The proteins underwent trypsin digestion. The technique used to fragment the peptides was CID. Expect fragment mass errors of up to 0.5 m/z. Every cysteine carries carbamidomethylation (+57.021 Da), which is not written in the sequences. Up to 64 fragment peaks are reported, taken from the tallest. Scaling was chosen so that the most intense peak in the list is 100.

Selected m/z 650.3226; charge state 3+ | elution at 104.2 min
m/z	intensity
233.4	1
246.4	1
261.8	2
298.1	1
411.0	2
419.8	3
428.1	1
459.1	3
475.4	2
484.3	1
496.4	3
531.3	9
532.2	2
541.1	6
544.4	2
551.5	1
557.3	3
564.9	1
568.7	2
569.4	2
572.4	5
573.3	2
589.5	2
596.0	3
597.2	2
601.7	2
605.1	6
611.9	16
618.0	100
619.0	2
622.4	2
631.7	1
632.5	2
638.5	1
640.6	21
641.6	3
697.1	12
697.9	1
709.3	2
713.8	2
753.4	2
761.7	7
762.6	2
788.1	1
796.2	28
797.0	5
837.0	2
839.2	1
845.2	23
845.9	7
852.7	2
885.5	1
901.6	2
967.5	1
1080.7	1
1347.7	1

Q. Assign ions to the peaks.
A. {"y4": 496.4, "y7++ +ENV": 419.8, "y9++ +LE": 541.1, "y10++ +Q": 605.1, "y11++ +A": 640.6, "y12++ +L": 697.1, "y13++ +E": 761.7, "y14++ +S[+79.9663]": 845.2, "y15++ +L": 901.6, "y15+++": 601.7, "b4": 557.3, "b10-H2O++": 611.9, "b13++ or y14-H3PO4++": 796.2, "prec-H3PO4+++": 618.0}

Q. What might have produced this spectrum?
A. FLS[+79.9663]ELAQLEENVHLAR
How sure: secure, 99%
Alternatives: none close

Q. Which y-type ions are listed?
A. y4, y7, y9, y10, y11, y12, y13, y14 and y15.

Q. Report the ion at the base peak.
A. Assignment for m/z 618.0: prec-H3PO4+++, i.e. the whole peptide after loss of phosphoric acid.

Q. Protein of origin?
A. Myomesin 2 (Myom2, Q14BI5), residues 104 to 119.

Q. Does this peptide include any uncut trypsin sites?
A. None.